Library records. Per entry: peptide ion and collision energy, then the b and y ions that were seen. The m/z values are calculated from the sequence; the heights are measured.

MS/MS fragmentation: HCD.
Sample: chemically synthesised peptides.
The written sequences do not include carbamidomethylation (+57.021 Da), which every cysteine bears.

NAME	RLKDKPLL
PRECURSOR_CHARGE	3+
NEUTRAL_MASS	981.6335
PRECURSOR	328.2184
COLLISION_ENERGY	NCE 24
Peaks
(132.102, 30) y(1),
(245.186, 2) y(2),
(257.161, 5) b(4)²⁺,
(270.192, 14) b(2),
(321.208, 8) b(5)²⁺,
(342.239, 9) y(3),
(369.735, 10) b(6)²⁺,
(398.287, 4) b(3),
(426.277, 100) b(7)²⁺,
(470.334, 3) y(4),
(513.314, 7) b(4),
(585.361, 9) y(5),
(641.409, 9) b(5)

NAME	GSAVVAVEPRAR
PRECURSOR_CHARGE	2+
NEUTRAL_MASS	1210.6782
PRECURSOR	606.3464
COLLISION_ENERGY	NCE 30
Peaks
(175.119, 17) y(1),
(216.098, 15) b(3),
(246.156, 6) y(2),
(315.166, 54) b(4),
(364.214, 7) y(6)²⁺,
(399.733, 15) y(7)²⁺,
(414.235, 22) b(5),
(449.267, 30) y(8)²⁺,
(485.272, 19) b(6),
(498.801, 15) y(9)²⁺,
(499.310, 100) y(4),
(534.320, 20) y(10)²⁺,
(584.340, 10) b(7),
(628.353, 24) y(5),
(713.383, 13) b(8),
(727.421, 25) y(6),
(798.458, 53) y(7),
(897.526, 46) y(8),
(996.595, 6) y(9),
(1037.574, 15) b(11)

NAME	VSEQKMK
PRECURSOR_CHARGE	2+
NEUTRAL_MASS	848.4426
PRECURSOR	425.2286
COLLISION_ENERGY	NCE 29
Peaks
(147.113, 19) y(1),
(187.108, 22) b(2),
(278.153, 11) y(2),
(375.694, 47) y(6)²⁺,
(406.248, 7) y(3),
(534.307, 19) y(4),
(663.349, 27) y(5),
(750.381, 100) y(6)